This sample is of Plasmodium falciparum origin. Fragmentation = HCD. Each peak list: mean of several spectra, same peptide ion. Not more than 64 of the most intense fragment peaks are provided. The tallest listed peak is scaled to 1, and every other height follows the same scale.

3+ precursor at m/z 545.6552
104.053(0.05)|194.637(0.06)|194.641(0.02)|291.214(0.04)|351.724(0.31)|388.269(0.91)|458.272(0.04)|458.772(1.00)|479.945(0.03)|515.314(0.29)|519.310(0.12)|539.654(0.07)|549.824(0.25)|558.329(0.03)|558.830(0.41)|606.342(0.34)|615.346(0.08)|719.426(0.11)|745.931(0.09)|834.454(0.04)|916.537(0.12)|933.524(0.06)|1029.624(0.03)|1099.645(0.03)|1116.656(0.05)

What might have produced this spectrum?
[+144.1021]-LK[+144.1021]GDVDISMPK[+144.1021], 99%

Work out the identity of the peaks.
458.772 b6²⁺; 388.269 y2; 558.830 b8²⁺; 606.342 y4; 351.724 b4²⁺; 515.314 b7²⁺; 549.824 b8-H2O²⁺; 916.537 b6; 519.310 y3; 719.426 y5; 615.346 b9-H2O²⁺; 539.654 p-H2O³⁺; 194.637 y2²⁺; 933.524 y7; 104.053 imm M; 1116.656 b8; 291.214 y1; 834.454 y6; 1029.624 b7